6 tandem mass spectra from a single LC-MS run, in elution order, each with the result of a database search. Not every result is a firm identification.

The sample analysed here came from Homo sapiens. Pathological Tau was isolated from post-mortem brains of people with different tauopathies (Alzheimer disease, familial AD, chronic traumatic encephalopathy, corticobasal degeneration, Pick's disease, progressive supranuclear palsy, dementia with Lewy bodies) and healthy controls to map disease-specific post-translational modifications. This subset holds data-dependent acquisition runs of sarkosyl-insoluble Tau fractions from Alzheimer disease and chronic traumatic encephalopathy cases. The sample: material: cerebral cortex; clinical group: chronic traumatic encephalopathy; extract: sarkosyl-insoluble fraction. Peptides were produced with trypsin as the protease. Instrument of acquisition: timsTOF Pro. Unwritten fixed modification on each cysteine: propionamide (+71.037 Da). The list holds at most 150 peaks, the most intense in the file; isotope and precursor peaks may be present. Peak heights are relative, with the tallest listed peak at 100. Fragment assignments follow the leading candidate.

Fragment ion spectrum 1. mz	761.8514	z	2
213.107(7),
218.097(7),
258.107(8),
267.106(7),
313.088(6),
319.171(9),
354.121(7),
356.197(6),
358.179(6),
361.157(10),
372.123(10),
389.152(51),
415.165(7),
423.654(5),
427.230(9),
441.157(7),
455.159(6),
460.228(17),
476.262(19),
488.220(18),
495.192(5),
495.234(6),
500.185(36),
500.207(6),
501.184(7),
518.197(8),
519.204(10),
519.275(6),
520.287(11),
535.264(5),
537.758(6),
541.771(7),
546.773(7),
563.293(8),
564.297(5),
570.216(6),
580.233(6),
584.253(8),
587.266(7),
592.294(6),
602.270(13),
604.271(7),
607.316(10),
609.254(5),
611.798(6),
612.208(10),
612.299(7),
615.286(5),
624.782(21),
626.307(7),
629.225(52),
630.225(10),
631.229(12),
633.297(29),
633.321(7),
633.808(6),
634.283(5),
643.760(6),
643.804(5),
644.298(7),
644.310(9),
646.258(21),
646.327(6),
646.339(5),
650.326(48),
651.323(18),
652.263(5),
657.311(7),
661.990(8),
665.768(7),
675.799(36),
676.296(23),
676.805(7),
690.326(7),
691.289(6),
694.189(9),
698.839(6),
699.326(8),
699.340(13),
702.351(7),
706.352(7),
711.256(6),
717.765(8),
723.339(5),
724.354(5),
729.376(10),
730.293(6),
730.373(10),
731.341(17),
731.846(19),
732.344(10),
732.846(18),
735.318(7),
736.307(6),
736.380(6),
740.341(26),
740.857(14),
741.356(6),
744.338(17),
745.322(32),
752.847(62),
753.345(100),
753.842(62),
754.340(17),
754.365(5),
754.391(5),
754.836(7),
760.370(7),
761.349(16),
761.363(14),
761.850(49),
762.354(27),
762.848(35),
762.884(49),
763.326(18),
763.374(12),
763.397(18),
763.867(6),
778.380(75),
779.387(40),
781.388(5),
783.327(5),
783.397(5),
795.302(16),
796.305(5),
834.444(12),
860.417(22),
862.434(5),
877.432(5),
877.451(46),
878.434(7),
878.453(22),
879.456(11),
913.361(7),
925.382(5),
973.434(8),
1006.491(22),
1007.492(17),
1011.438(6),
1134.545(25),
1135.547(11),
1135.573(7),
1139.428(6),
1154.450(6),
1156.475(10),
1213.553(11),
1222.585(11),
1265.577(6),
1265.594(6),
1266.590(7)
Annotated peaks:
mz,ion
258.107,b2
319.171,y3
361.157,a3
372.123,b3-NH3
389.152,b3
476.262,y4
488.220,int(MQEV)
495.234,y9-NH3++
500.185,b4-NH3
501.184,b4-NH3 iso1
518.197,int(EMQE)
563.293,y5
564.297,y5 iso1
624.782,y11-NH3++
629.225,b5-NH3
630.225,b5-NH3 iso1
633.297,y11++
646.258,b5
650.326,y6
651.323,y6 iso1
745.322,b6
752.847,p-H2O++
753.345,p-NH3++
753.842,p-NH3++ iso1
754.340,p-NH3++ iso2
754.836,p-NH3++ iso3
761.850,p++
762.354,p++ iso1
778.380,y7
779.387,y7 iso1
860.417,y8-NH3
877.451,y8
878.453,y8 iso1
879.456,y8 iso2
1006.491,y9
1007.492,y9 iso1
1134.545,y10
1135.547,y10 iso1
1265.594,y11
1266.590,y11 iso1
Plausible peptides:
- QEMQEVQSSR[+0.9840]SGR	strong
Explained intensity: 51%; Backbone bonds with an ion: 9 of 12; Protein's organism: Homo sapiens

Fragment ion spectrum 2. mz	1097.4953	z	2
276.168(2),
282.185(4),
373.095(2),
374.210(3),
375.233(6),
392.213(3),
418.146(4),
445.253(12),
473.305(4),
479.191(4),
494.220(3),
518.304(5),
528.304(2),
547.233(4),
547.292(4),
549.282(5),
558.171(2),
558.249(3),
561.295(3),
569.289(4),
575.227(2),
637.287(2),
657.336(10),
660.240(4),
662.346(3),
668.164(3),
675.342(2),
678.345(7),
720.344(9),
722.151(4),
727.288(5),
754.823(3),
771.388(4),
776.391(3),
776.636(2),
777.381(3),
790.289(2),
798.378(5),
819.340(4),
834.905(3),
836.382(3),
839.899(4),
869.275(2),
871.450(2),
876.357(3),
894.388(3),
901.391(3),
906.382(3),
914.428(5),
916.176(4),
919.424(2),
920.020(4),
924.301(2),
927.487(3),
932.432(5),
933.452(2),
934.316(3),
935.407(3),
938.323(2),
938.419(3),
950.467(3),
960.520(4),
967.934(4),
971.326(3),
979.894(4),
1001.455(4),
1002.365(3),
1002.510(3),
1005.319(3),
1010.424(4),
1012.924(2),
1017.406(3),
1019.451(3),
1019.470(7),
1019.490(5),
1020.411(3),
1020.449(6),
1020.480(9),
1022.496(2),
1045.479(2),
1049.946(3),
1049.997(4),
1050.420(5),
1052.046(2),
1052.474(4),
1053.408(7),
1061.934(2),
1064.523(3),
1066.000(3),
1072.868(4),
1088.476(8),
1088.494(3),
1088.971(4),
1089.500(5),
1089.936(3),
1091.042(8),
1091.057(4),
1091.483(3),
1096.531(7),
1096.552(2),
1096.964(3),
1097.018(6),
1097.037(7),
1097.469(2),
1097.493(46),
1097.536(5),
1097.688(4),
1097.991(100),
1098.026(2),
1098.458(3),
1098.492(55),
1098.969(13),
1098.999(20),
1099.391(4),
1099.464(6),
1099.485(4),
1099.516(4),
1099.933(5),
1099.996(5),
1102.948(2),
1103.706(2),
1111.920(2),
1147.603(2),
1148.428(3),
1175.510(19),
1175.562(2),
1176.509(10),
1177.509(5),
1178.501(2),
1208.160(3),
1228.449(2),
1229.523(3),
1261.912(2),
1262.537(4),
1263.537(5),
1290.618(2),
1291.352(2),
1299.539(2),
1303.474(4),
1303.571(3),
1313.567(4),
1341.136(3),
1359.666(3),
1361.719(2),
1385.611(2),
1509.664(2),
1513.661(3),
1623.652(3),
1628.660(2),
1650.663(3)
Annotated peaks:
mz,ion
276.168,y2
374.210,b3
375.233,y3
445.253,b4
549.282,y4
657.336,b6-H2O
675.342,b6
720.344,y6
914.428,b8-H2O
932.432,b8
1001.455,b9-H2O
1019.470,b9
1088.494,p-H2O++
1097.493,p++
1097.991,p++ iso1
1098.492,p++ iso2
1098.999,p++ iso3
1099.516,b10-NH3
1175.510,y11
1176.509,y11 iso1
1177.509,y11 iso2
1262.537,y12
1263.537,y12 iso1
1513.661,b15-H2O
1628.660,b16-NH3
Plausible peptides:
- M[+15.9949]LLATEEQSPGEGDGNCVTR	moderate

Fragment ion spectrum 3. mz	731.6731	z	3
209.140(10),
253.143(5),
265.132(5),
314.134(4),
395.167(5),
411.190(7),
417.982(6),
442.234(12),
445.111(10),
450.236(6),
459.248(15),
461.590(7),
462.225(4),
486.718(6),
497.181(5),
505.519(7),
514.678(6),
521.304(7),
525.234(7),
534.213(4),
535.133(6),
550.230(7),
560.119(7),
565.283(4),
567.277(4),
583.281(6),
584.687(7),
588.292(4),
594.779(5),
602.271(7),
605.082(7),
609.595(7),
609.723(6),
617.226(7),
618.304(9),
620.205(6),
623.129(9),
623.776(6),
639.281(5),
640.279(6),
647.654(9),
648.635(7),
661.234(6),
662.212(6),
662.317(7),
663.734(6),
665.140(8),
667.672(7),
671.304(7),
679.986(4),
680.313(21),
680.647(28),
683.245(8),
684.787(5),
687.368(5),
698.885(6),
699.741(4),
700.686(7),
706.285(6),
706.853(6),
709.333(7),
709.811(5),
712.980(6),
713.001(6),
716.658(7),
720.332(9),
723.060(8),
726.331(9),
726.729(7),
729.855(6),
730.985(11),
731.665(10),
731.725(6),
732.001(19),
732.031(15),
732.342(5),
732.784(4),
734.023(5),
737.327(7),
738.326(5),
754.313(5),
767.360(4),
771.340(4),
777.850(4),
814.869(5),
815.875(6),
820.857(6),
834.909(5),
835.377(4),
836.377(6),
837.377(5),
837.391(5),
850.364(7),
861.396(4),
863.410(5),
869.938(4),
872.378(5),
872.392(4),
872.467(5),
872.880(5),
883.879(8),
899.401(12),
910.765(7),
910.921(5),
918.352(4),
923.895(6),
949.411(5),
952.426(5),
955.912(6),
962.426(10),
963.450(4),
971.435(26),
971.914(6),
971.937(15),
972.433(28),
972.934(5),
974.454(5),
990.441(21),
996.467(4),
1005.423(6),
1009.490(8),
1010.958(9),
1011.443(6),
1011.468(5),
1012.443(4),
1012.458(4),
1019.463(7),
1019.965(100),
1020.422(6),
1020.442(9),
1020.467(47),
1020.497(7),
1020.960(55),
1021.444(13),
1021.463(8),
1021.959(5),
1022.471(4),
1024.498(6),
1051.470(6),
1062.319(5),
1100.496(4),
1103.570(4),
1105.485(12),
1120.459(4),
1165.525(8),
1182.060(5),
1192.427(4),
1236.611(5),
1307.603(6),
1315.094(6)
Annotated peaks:
mz,ion
314.134,int(PTN[+0.9840])
411.190,int(PPTN[+0.9840])
450.236,b5
459.248,y3
486.718,b10-NH3++
550.230,int(CVEF)
567.277,int(PPTN[+0.9840]GV)
588.292,y4
602.271,b12++
671.304,y10++
680.313,y17+++
680.647,y17+++ iso1
687.368,y5
731.665,p+++
732.001,p+++ iso1
732.342,p+++ iso2
777.850,y12-NH3++
814.869,y13++
835.377,b9-NH3
861.396,y6
872.378,y14++
872.880,y14++ iso1
962.426,y16-H2O++
971.435,y16++
971.937,y16++ iso1
972.433,b10-NH3
990.441,y7
1010.958,y17-H2O++
1011.443,y17-NH3++
1011.468,y17-H2O++ iso1
1019.965,y17++
1020.467,y17++ iso1
1105.485,y8
Plausible peptides:
- GPPPTN[+0.9840]GVMHVDECVEFHR	moderate

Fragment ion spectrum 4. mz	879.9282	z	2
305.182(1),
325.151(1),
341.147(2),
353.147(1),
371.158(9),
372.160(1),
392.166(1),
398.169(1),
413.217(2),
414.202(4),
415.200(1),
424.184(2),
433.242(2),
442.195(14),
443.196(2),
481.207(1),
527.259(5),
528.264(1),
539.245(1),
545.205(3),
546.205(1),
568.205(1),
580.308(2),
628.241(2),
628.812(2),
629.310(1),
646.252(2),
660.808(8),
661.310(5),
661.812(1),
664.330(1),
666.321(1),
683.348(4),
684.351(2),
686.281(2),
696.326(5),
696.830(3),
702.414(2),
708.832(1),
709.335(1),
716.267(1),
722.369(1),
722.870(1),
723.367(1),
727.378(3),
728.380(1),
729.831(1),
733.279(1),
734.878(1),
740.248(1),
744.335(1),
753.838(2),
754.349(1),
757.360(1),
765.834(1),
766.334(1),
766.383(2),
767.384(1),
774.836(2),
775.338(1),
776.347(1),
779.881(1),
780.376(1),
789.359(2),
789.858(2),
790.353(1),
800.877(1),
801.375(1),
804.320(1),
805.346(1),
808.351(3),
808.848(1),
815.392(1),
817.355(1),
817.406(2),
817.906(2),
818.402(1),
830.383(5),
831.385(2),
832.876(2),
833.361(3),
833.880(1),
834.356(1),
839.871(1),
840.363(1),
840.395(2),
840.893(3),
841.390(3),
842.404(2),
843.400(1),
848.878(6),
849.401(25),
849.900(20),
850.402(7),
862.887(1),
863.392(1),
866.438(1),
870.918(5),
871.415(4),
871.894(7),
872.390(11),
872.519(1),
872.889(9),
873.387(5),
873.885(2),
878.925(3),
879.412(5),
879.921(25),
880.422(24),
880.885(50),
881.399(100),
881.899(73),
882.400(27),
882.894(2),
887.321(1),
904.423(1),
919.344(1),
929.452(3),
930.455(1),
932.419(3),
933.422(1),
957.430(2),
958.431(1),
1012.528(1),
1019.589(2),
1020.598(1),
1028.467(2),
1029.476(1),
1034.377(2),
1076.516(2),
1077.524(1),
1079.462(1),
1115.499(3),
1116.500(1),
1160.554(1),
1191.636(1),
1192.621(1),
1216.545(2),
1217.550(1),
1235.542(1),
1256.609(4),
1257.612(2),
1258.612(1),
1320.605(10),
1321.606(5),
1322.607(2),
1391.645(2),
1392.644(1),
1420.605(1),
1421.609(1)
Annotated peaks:
mz,ion
568.205,b5
702.414,y6
722.369,y13++
722.870,y13++ iso1
723.367,y13++ iso2
740.248,b7
779.881,y14++
780.376,y14++ iso1
815.392,y15++
870.918,p-H2O++
871.415,p-H2O++ iso1
872.519,y8
879.921,p++
880.422,p++ iso1
887.321,b8
1019.589,y9
1020.598,y9 iso1
1191.636,y11
Plausible peptides:
- EAN[+0.9840]HDGDFGITLAELR	weak

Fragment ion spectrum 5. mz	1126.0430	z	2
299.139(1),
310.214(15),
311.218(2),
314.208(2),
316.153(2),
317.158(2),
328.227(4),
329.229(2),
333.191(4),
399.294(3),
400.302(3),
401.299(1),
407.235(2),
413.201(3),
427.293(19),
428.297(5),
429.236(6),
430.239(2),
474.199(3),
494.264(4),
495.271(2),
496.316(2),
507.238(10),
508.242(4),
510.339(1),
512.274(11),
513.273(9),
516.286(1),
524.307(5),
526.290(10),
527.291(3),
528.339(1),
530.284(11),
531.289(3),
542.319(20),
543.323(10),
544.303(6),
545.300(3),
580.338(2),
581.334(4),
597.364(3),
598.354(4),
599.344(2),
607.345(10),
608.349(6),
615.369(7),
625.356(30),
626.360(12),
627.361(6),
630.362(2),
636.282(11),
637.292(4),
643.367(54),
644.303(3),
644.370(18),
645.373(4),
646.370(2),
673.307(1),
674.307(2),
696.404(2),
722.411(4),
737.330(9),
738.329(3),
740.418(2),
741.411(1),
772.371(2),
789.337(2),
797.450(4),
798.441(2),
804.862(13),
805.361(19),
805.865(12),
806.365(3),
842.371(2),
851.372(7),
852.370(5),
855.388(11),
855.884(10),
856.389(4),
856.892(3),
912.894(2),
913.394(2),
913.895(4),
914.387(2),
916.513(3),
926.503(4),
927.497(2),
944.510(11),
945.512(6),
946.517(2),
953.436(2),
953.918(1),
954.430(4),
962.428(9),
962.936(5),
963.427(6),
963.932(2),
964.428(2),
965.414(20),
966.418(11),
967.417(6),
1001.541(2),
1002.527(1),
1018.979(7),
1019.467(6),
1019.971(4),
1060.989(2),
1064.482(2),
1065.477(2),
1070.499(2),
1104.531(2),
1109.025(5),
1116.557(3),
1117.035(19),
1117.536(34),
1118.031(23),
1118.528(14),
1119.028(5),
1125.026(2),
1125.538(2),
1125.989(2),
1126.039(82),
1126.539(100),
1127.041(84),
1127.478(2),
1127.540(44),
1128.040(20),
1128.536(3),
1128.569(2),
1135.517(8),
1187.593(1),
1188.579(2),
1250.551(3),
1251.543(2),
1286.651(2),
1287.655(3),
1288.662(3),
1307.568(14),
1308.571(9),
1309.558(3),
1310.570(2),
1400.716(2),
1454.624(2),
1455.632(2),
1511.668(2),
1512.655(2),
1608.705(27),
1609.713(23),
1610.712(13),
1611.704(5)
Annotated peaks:
mz,ion
310.214,b3-H2O
311.218,b3-H2O iso1
314.208,int(TIV)
316.153,int(VDT)
328.227,b3
333.191,y2
399.294,a4
413.201,int(VDTP)
427.293,b4
428.297,b4 iso1
429.236,int(TIVD)
430.239,int(TIVD) iso1
474.199,int(PGFGD)
507.238,y3
508.242,y3 iso1
524.307,b5-H2O
542.319,b5
543.323,b5 iso1
615.369,a6
625.356,b6-H2O
626.360,b6-H2O iso1
627.361,b6-H2O iso2
636.282,y4
643.367,b6
644.370,b6 iso1
645.373,b6 iso2
722.411,b7-H2O
737.330,y5
738.329,y5 iso1
740.418,b7
797.450,b8
804.862,y14++
805.361,y14++ iso1
805.865,y14++ iso2
806.365,y14++ iso3
851.372,y6
852.370,y6 iso1
855.388,y15++
855.884,y15++ iso1
856.389,y15++ iso2
856.892,y15++ iso3
912.894,y16++
913.394,y16++ iso1
913.895,y16++ iso2
916.513,a9
926.503,b9-H2O
944.510,b9
945.512,b9 iso1
946.517,b9 iso2
953.436,y17-H2O++
953.918,y17-NH3++
962.428,y17++
962.936,y17++ iso1
965.414,y7
966.418,y7 iso1
967.417,y7 iso2
1001.541,b10
1018.979,y18++
1060.989,y19-NH3++
1064.482,y8
1065.477,y8 iso1
1116.557,b11
1117.035,p-H2O++
1117.536,p-NH3++
1118.031,p-NH3++ iso1
1118.528,p-NH3++ iso2
1119.028,p-NH3++ iso3
1126.039,p++
1126.539,p++ iso1
1127.041,p++ iso2
1127.540,p++ iso3
1135.517,y9
1187.593,b12
1250.551,y10
1286.651,b13
1307.568,y11
1308.571,y11 iso1
1400.716,b14
1454.624,y12
1455.632,y12 iso1
1511.668,y13
1608.705,y14
1609.713,y14 iso1
1610.712,y14 iso2
1611.704,y14 iso3
Plausible peptides:
- LTIVDTPGFGDAVNNTECWK	very strong
Explained intensity: 81%; Backbone bonds with an ion: 17 of 19

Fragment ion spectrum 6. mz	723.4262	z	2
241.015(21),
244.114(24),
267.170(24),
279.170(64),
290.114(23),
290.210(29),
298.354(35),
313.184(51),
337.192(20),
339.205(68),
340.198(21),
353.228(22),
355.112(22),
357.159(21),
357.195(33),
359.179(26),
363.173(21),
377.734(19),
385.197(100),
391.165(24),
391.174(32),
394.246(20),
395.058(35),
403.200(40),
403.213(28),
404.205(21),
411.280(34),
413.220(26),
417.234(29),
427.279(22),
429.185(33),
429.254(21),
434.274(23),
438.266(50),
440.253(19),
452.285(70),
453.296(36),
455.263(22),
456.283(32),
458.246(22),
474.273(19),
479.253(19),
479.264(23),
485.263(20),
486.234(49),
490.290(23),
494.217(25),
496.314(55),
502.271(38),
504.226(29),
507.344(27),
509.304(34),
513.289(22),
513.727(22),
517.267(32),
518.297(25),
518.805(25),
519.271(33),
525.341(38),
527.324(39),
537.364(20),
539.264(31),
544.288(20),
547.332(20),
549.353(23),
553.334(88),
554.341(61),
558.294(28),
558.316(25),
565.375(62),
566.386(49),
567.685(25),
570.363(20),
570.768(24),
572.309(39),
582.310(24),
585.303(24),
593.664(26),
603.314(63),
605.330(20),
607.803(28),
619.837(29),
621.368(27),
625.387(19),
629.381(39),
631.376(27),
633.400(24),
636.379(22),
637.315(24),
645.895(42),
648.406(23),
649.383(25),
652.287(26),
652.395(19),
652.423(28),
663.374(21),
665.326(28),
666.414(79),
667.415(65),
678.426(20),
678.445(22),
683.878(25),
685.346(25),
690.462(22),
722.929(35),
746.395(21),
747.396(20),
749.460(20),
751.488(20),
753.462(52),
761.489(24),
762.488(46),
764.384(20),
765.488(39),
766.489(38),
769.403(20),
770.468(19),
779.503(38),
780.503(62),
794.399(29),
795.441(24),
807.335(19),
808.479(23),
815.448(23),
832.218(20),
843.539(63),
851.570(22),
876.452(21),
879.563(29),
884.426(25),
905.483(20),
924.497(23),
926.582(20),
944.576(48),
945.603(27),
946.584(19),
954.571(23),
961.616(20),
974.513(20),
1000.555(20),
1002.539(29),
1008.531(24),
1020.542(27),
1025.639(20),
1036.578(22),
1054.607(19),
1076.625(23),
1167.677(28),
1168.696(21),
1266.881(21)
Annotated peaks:
mz,ion
279.170,y2
290.114,b3
385.197,b4-H2O
403.200,b4
404.205,b4 iso1
474.273,a5
502.271,b5
585.303,b6-H2O
603.314,b6
633.400,y5
795.441,b8-H2O
843.539,y7
924.497,b9-NH3
926.582,y8-H2O
944.576,y8
1025.639,y9-H2O
1036.578,b10-H2O
1054.607,b10
1167.677,b11
Plausible peptides:
- GMTLVTPLQLLLF	very strong
Explained intensity: 15%; Backbone bonds with an ion: 7 of 12; Protein's organism: Homo sapiens